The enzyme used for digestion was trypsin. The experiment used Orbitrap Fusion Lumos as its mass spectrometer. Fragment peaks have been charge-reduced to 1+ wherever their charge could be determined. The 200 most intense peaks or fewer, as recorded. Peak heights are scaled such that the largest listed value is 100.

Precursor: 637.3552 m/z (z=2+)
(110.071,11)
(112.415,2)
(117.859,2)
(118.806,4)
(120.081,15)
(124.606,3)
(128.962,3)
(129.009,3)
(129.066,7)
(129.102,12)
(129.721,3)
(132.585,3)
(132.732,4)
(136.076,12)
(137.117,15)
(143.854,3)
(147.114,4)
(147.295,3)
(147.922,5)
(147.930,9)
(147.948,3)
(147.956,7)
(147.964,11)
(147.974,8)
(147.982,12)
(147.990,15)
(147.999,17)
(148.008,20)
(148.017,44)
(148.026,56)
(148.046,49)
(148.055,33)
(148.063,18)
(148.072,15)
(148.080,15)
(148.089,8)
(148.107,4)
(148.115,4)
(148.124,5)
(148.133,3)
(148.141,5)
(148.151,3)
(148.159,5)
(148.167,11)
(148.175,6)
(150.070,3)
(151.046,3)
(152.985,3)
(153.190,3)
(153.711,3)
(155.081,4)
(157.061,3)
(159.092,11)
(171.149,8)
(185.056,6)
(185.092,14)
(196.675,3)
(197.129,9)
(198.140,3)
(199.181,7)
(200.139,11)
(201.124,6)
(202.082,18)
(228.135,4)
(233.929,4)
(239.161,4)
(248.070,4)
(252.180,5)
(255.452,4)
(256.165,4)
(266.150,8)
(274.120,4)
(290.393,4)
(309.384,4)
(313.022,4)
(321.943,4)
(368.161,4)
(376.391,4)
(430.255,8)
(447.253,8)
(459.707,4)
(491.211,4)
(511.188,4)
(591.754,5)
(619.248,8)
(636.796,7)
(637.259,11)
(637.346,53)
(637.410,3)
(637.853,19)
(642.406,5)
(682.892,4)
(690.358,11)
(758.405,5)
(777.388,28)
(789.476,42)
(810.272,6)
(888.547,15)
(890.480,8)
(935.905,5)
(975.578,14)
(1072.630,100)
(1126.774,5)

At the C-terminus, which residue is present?
Lysine, i.e. K.

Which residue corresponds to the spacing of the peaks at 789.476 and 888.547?
The separation is 99.071, consistent with valine (V) at residue mass 99.068.

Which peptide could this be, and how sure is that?
SNPSVFVIFQK[Label:13C(6)15N(2)] - firm

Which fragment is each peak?
120.081,imm. F
137.117,y1-18
185.056,b2-17
202.082,b2
368.161,b4-18
430.255,y3
642.406,y5
789.476,y6
888.547,y7
975.578,y8
1072.630,y9

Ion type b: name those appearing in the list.
b2.

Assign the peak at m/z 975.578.
The peak at m/z 975.578 belongs to y8, i.e. the last 8 residues (SVFVIFQK), charge 1+.